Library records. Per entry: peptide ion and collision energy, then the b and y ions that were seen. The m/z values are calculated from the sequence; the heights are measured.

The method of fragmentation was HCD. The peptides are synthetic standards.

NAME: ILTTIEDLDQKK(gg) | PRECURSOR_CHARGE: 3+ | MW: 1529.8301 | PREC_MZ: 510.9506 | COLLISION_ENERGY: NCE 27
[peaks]
[227.175,100] "b2"
[259.158,4] "y3++"
[261.156,24] "y1"
[316.672,6] "y4++"
[328.223,14] "b3"
[373.214,12] "y5++"
[389.251,27] "y2"
[429.271,9] "b4"
[430.727,5] "y6++"
[495.249,11] "y7++"
[517.309,34] "y3"
[542.355,6] "b5"
[551.791,38] "y8++"
[602.314,23] "y9++"
[632.336,71] "y4"
[652.838,77] "y10++"
[671.397,2] "b6"
[709.380,27] "y11++"
[745.420,23] "y5"
[786.424,12] "b7"
[860.447,44] "y6"
[989.490,48] "y7"
[1102.574,17] "y8"
[1203.622,3] "y9"

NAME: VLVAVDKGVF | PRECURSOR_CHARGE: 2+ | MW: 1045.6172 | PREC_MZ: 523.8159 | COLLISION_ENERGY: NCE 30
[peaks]
[166.086,20] "y1"
[213.160,100] "b2"
[265.155,5] "y2"
[312.228,14] "b3"
[383.265,7] "b4"
[417.740,4] "y8++"
[450.271,8] "y4"
[565.298,17] "y5"
[664.366,31] "y6"
[735.404,48] "y7"
[782.477,13] "b8"
[834.472,79] "y8"
[881.545,8] "b9"
[947.556,6] "y9"

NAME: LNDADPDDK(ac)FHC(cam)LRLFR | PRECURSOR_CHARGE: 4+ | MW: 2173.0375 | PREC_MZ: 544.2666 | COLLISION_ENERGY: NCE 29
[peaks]
[175.119,2] "y1"
[228.134,10] "b2"
[343.161,6] "b3"
[432.747,4] "y6++"
[440.245,2] "y9+++"
[478.587,3] "y10+++"
[501.277,8] "y7++"
[516.930,3] "y11+++"
[529.225,1] "b5"
[549.280,100] "y12+++"
[574.811,9] "y8++"
[587.623,20] "y13+++"
[611.302,3] "y14+++"
[649.644,3] "y15+++"
[659.864,10] "y9++"
[687.658,2] "y16+++"
[717.377,16] "y10++"
[774.891,15] "y11++"
[823.417,70] "y12++"
[880.930,11] "y13++"
[916.449,6] "y14++"
[973.963,1] "y15++"

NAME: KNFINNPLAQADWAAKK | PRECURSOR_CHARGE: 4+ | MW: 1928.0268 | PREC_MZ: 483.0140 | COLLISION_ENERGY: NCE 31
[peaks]
[147.113,31] "y1"
[209.145,5] "y4++"
[240.134,1] "y6+++"
[243.145,8] "b2"
[275.208,21] "y2"
[302.184,26] "y5++"
[309.174,2] "b5++"
[330.179,1] "y9+++"
[346.245,32] "y3"
[359.698,5] "y6++"
[366.195,14] "b6++"
[390.214,28] "b3"
[395.216,9] "y7++"
[400.224,51] "y11+++"
[414.722,3] "b7++"
[417.282,58] "y4"
[459.246,13] "y8++"
[471.264,3] "b8++"
[494.764,72] "y9++"
[503.298,38] "b4"
[506.782,2] "b9++"
[551.306,36] "y10++"
[599.833,100] "y11++"
[600.985,2] "y16+++"
[603.361,41] "y5"
[617.341,35] "b5"
[656.854,3] "y12++"
[718.388,20] "y6"
[731.383,48] "b6"
[770.418,2] "y14++"
[789.425,41] "y7"
[917.484,11] "y8"
[988.521,22] "y9"
[1101.605,5] "y10"

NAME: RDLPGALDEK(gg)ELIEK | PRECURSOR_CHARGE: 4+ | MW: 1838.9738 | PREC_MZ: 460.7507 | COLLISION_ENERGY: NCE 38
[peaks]
[147.113,29] "y1"
[270.150,2] "b5++"
[272.135,100] "b2"
[276.155,24] "y2"
[385.219,93] "b3"
[389.239,17] "y3"
[437.256,2] "y6++"
[482.272,3] "b4"
[501.777,2] "y7++"
[502.324,15] "y4"
[539.294,53] "b5"
[559.290,2] "y8++"
[610.331,32] "b6"
[615.832,1] "y9++"
[631.366,17] "y5"
[679.862,1] "y11++"
[723.415,2] "b7"
[728.388,2] "y12++"
[838.442,5] "b8"
[873.504,5] "y6"
[967.484,2] "b9"
[1002.547,4] "y7"
[1117.573,6] "y8"

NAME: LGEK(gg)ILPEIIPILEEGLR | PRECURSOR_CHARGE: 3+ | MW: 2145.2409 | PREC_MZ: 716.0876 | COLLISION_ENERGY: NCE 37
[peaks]
[171.113,1] "b2"
[175.119,6] "y1"
[300.155,1] "b3"
[328.192,1] "b5++"
[345.224,8] "y3"
[433.261,1] "b7++"
[463.769,12] "y8++"
[474.267,9] "y4"
[497.782,2] "b8++"
[542.293,9] "b4"
[603.310,11] "y5"
[655.377,16] "b5"
[716.394,38] "y6"
[768.461,25] "b6"
[829.478,13] "y7"
[865.514,1] "b7"
[926.531,100] "y8"
[994.557,23] "b8"
[1039.615,5] "y9"
[1107.641,12] "b9"
[1152.699,2] "y10"
[1220.725,2] "b10"

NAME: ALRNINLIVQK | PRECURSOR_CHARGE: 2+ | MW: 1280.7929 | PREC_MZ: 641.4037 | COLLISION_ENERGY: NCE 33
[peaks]
[147.113,28] "y1"
[185.128,1] "b2"
[275.171,26] "y2"
[341.230,6] "b3"
[341.703,18] "b6++"
[374.240,28] "y3"
[398.245,24] "b7++"
[454.787,8] "b8++"
[455.272,4] "b4"
[487.324,5] "y4"
[568.357,6] "b5"
[600.408,2] "y5"
[682.399,45] "b6"
[714.451,3] "y6"
[795.484,97] "b7"
[908.568,100] "b8"
[941.578,2] "y8"
[1007.636,76] "b9"
[1135.695,25] "b10"